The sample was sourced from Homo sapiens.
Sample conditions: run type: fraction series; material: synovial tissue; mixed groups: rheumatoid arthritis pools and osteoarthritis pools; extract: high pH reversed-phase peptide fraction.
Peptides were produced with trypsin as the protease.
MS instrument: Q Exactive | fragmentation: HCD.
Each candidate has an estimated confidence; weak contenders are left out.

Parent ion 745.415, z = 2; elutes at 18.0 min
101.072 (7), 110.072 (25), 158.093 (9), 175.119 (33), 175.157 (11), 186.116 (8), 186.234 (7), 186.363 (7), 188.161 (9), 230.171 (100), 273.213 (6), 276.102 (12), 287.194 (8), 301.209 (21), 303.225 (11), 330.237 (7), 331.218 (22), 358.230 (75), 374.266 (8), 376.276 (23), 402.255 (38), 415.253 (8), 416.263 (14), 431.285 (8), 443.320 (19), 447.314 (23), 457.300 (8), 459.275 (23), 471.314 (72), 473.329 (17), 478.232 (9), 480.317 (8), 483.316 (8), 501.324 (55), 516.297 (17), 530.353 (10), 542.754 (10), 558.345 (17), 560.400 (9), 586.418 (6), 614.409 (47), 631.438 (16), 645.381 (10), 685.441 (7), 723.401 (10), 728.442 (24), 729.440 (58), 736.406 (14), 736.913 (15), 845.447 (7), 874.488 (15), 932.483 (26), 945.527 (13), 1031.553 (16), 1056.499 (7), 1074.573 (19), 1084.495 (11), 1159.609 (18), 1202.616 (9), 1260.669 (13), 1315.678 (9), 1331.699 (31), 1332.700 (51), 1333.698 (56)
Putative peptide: [TMT6plex]-TQVSTQAEQLR, firm
Modified residues: a TMT 6/10/11-plex tag on the N-terminus
Molecular formula: C59[13C]4H109N18[15N]O22
Calculated mass: 1488.8099 Da
Explained intensity: 32%
Cleavages seen: 9 of 10
Protein match: Apolipoprotein A-IV (APOA4, P06727)
Position in protein: 144-154
Organism: Homo sapiens
Measured neutral mass: 1488.815 Da
Order not shown by the fragments: T5-Q6
Fragment annotation: 101.072 is imm(Q), 158.093 is y1-NH3, 175.119 is y1, 230.171 is intact tag, 303.225 is a1, 331.218 is b1, 416.263 is y3, 431.285 is a2, 459.275 is b2, 530.353 is a3, 558.345 is b3, 645.381 is b4, 736.406 is p-H2O^2, 736.913 is p-NH3^2, 845.447 is y7, 874.488 is b6, 932.483 is y8, 945.527 is b7, 1031.553 is y9, 1074.573 is b8, 1159.609 is y10, 1202.616 is b9